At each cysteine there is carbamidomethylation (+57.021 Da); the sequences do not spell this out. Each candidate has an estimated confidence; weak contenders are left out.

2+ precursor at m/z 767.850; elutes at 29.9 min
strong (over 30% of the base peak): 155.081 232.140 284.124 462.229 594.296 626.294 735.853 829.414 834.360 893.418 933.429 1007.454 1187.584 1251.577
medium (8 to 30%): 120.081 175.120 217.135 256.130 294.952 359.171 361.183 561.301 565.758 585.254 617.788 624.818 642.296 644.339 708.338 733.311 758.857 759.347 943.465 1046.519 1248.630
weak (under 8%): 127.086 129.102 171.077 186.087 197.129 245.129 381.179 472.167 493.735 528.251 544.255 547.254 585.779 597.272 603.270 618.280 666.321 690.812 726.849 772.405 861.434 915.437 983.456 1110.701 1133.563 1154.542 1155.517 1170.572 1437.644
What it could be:
- PGEPFNGQM(+15.99)VTEGR | very high
Share of listed intensity explained: 73%
Marked peaks: 120.081 imm. F, 127.086 a2, 155.081 b2, 175.120 y1, 186.087 GQ internal, 217.135 PF-CO internal, 232.140 y2, 245.129 PF internal, 256.130 a3, 284.124 b3, 359.171 PFN internal, 361.183 y3, 381.179 b4, 462.229 y4, 528.251 b5, 544.255 PFNGQ internal, 561.301 y5, 594.296 y11-CH4SO^2, 617.788 y11-NH3^2, 626.294 y11^2, 642.296 b6, 644.339 y6-CH4SO, 690.812 y12^2, 708.338 y6, 735.853 prec-CH4SO^2, 758.857 prec-H2O^2, 759.347 prec-NH3^2, 829.414 y8-CH4SO, 893.418 y8, 943.465 y9-CH4SO, 1007.454 y9, 1154.542 y10, 1187.584 y11-CH4SO, 1251.577 y11, 1437.644 y13

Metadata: Sample organism: Homo sapiens. The sample was digested using trypsin. The experiment used HCD for fragmentation.